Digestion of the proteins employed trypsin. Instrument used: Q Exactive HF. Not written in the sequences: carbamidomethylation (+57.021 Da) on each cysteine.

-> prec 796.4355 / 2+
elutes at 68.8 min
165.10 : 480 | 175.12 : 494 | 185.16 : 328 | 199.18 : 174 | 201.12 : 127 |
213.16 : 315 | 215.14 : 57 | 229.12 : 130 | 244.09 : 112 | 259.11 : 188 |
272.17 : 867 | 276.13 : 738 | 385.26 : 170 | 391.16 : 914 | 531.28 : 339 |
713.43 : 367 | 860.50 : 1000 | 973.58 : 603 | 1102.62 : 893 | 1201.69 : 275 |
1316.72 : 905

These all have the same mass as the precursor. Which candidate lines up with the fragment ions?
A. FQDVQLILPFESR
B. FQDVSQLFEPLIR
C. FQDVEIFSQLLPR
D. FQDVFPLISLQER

Best fit: C
For the b and y ions, the match counts are 6 for A, 6 for B, 11 for C and 6 for D.

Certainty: strong, 90%
Fragment matches:
- 175.12: y1
- 201.12: internal VE-CO
- 229.12: internal VE
- 244.09: internal QD
- 259.11: b2-NH3
- 272.17: y2
- 276.13: b2
- 385.26: y3
- 391.16: b3
- 713.43: y6
- 860.50: y7
- 973.58: y8
- 1102.62: y9
- 1201.69: y10
- 1316.72: y11